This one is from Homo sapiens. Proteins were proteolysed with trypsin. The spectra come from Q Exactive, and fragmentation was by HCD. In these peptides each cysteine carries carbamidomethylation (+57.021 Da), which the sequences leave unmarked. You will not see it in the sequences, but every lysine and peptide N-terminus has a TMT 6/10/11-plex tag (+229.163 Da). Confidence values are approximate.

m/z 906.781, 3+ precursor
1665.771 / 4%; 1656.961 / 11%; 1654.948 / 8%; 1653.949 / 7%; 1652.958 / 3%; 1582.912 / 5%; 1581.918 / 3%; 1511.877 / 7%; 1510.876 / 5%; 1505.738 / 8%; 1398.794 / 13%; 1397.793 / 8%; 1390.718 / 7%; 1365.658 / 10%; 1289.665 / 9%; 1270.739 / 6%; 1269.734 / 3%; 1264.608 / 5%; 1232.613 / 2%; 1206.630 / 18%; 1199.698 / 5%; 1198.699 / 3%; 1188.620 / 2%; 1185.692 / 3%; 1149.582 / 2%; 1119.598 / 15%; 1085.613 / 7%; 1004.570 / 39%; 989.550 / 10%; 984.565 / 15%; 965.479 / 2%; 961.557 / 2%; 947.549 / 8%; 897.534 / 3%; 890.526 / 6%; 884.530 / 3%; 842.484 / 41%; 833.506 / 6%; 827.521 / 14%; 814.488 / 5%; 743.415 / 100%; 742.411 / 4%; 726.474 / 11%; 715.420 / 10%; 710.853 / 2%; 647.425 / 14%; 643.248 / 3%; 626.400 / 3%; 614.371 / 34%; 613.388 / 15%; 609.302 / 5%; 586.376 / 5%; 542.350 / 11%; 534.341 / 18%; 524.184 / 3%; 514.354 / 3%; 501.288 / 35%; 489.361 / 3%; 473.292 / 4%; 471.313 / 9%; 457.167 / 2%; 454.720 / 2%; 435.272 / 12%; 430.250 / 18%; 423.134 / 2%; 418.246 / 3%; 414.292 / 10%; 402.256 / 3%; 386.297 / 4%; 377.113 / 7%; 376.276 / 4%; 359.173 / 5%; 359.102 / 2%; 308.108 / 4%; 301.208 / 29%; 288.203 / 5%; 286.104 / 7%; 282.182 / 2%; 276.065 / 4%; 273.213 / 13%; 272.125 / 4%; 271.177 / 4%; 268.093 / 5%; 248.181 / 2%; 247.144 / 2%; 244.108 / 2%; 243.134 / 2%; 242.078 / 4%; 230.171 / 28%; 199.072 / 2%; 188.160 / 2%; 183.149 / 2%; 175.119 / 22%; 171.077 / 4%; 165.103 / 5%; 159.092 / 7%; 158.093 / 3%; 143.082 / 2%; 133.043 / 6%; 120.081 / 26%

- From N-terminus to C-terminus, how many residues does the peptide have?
  The peptide has 22 residues.

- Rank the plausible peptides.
  AEALEVFCDM[Oxidation]TSDGGGWIVFLR (good, 90%)

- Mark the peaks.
  120.081  imm. F
133.043  imm. C(cam)
158.093  y(1)-NH3
159.092  imm. W
175.119  y(1)
230.171  cleaved tag
243.134  internal LE
244.108  internal GW
247.144  internal VF
271.177  y(2)-NH3
273.213  a(1)
276.065  internal CD
288.203  y(2)
301.208  b(1)
308.108  internal FC
402.256  a(2)
418.246  y(3)-NH3
423.134  internal FCD
430.250  b(2)
435.272  y(3)
473.292  a(3)
501.288  b(3)
534.341  y(4)
586.376  a(4)
614.371  b(4)
647.425  y(5)
715.420  a(5)
743.415  b(5)
814.488  a(6)
833.506  y(6)
842.484  b(6)
890.526  y(7)
947.549  y(8)
961.557  a(7)
989.550  b(7)
1004.570  y(9)
1119.598  y(10)
1149.582  b(8)
1188.620  y(11)-H2O
1206.630  y(11)
1264.608  b(9)
1289.665  y(12)-H2O
1390.718  y(13)-CH4SO
1505.738  y(14)-CH4SO
1665.771  y(15)-CH4SO

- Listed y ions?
  y1, y2, y3, y4, y5, y6, y7, y8, y9, y10 and y11.

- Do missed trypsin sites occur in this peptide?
  None present.